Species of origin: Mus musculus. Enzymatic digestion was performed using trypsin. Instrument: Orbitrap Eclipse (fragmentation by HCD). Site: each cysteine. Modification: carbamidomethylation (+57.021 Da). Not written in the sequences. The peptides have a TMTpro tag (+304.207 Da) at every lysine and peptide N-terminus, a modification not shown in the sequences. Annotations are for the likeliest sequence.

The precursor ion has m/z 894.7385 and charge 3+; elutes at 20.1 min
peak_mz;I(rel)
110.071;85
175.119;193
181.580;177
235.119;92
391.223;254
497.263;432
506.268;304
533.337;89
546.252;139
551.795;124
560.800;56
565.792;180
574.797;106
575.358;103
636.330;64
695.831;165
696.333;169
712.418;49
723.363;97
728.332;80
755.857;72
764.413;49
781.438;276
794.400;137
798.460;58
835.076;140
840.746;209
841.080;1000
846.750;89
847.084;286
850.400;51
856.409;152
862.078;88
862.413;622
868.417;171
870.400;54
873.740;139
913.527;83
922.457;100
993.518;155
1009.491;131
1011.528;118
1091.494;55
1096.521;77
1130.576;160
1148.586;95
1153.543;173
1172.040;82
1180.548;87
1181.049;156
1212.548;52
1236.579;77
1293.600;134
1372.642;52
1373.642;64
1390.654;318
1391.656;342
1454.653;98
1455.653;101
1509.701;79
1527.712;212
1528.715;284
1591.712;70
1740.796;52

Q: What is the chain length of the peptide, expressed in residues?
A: 22 residues in total.

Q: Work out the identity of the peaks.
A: 175.119: y1, 636.330: y6, 723.363: y7, 794.400: y8, 922.457: y9, 1009.491: y10, 1096.521: y11, 1153.543: y12, 1454.653: y15, 1591.712: y16, 575.358: b2, 712.418: b3, 1091.494: b6, 546.252: b6++, 1236.579: y13-CH4SO, 1293.600: y14-CH4SO, 1390.654: y15-CH4SO, 1527.712: y16-CH4SO, 781.438: b4-H3PO4, 391.223: b4-H3PO4++, 993.518: b6-H3PO4, 497.263: b6-H3PO4++, 1130.576: b7-H3PO4, 565.792: b7-H3PO4++, 862.078: parent-H3PO4+++, 110.071: immonium H, 1391.656: y15-CH4SO 13C, 1455.653: y15 13C, 1528.715: y16-CH4SO 13C

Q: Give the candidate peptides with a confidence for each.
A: NRHS(+79.97)PDHPGM(+15.99)GSSQASSSSSLR
Probability correct: 99%
Lower-ranked matches: none in contention

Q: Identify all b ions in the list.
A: b2, b3 and b6.